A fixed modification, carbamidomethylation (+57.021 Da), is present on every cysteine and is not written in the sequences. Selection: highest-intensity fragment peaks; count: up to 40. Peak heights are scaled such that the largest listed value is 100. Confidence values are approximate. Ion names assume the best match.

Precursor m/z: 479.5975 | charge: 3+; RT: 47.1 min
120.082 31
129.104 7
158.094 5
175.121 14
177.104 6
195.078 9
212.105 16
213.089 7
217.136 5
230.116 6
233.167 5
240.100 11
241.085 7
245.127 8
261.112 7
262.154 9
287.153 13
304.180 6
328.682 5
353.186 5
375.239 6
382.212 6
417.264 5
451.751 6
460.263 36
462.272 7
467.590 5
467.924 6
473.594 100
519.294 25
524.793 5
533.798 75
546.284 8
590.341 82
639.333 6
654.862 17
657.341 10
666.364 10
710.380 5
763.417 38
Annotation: {"175.121": "y1", "262.154": "y2", "375.239": "y3", "462.272": "y4", "519.294": "y5", "666.364": "y6", "763.417": "y7", "382.212": "y7^2", "460.263": "y8^2", "533.798": "y9^2", "590.341": "y10^2", "654.862": "y11^2", "158.094": "y1-17", "245.127": "y2-17", "451.751": "y8-17^2", "524.793": "y9-18^2", "240.100": "b2-18", "241.085": "b2-17", "353.186": "b3-18", "657.341": "b5-17", "328.682": "b5-18^2", "230.116": "a2", "473.594": "precursor-18^3", "304.180": "internal-FR", "417.264": "internal-LFR", "120.082": "immonium F"}
Top hit: QELFRPFGSISR
Chance of being right: 0.99
Competing matches: none close
Formula: C65H101N19O18
Monoisotopic mass: 1435.7572 Da
Source protein: Eukaryotic translation initiation factor 3 subunit G (EIF3G, O75821)
Location: 256-267
Observed mass: 1435.771 Da
Residues whose order the peaks leave open: none

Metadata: Sample species: Homo sapiens. Fragmented using HCD.